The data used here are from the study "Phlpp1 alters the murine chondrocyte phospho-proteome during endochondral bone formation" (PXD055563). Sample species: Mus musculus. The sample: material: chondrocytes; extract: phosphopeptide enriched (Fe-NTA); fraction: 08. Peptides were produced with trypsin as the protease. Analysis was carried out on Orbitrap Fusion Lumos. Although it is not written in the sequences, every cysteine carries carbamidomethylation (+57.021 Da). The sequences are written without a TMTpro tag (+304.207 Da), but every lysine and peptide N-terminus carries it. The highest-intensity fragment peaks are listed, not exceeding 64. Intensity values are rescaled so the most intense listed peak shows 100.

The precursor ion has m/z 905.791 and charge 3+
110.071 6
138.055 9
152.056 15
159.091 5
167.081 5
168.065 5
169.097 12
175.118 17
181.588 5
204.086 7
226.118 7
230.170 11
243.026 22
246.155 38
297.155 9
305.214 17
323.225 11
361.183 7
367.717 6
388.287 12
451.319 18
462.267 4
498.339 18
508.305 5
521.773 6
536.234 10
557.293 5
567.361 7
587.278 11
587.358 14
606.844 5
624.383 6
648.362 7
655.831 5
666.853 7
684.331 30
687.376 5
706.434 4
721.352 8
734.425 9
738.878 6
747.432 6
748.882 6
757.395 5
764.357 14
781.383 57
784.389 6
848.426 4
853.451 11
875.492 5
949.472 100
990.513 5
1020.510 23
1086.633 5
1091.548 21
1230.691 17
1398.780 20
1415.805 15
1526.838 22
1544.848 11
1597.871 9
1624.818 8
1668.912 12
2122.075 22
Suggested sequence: RGS[Phospho]FPLAASGPAQAAPAPPPEDAR (0.99)
Calculated monoisotopic mass: 2714.3502 Da
Protein: Polyisoprenoid diphosphate/phosphate phosphohydrolase PLPP6 (Plpp6, Q9D4F2)
Position in protein: 65-88
Organism: Mus musculus
Peak assignments:
- 169.097: internal-PA
- 175.118: y1
- 226.118: internal-GPA
- 246.155: y2
- 297.155: internal-PAQ
- 305.214: tag ion
- 361.183: y3
- 367.717: b4-H3PO4(2+)
- 508.305: b7-H3PO4(2+)
- 521.773: b6(2+)
- 536.234: internal-PPPED
- 557.293: b7(2+)
- 587.278: y5
- 587.358: b3-H3PO4
- 655.831: b10-H2O(2+)
- 684.331: y6
- 734.425: b4-H3PO4
- 748.882: b12(2+)
- 764.357: y7-NH3
- 781.383: y7
- 848.426: b14(2+)
- 949.472: y9
- 1020.510: y10
- 1086.633: b8-H3PO4
- 1091.548: y11
- 1230.691: b10-H3PO4
- 1398.780: b12-H3PO4
- 1526.838: b13-H3PO4
- 1597.871: b14-H3PO4
- 1624.818: b13
- 1668.912: b15-H3PO4